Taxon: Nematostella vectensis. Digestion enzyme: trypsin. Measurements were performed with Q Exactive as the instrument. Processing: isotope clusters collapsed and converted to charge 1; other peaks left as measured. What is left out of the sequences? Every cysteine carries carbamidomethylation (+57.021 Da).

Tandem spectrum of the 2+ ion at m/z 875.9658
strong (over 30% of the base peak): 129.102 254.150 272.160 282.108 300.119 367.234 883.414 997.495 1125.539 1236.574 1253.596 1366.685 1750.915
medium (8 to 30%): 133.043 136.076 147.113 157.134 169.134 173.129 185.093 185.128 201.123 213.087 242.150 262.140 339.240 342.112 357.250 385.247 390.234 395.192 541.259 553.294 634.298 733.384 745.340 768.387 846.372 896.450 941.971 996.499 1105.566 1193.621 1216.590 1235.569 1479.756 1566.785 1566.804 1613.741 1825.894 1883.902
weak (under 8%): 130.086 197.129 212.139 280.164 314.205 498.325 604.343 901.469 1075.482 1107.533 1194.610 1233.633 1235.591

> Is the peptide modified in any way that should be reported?
No, nothing to report.

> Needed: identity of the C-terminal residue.
Lysine (K)

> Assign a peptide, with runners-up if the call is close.
#1 AISILQEIDTNYKDK 99%

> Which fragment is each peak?
147.113 is y1; 262.140 is y2; 390.234 is y3; 553.294 is y4; 768.387 is y6; 883.414 is y7; 996.499 is y8; 1125.539 is y9; 1253.596 is y10; 1366.685 is y11; 1479.756 is y12; 1566.804 is y13; 185.128 is b2; 272.160 is b3; 385.247 is b4; 498.325 is b5; 129.102 is y1-H2O; 130.086 is y1-NH3; 1107.533 is y9-H2O; 1235.591 is y10-H2O; 1236.574 is y10-NH3; 254.150 is b3-H2O; 367.234 is b4-H2O; 157.134 is a2; 357.250 is a4; 1750.915 is precursor; 173.129 is int(IS-CO); 201.123 is int(IS); 242.150 is int(LQ); 314.205 is int(ISI); 136.076 is imm Y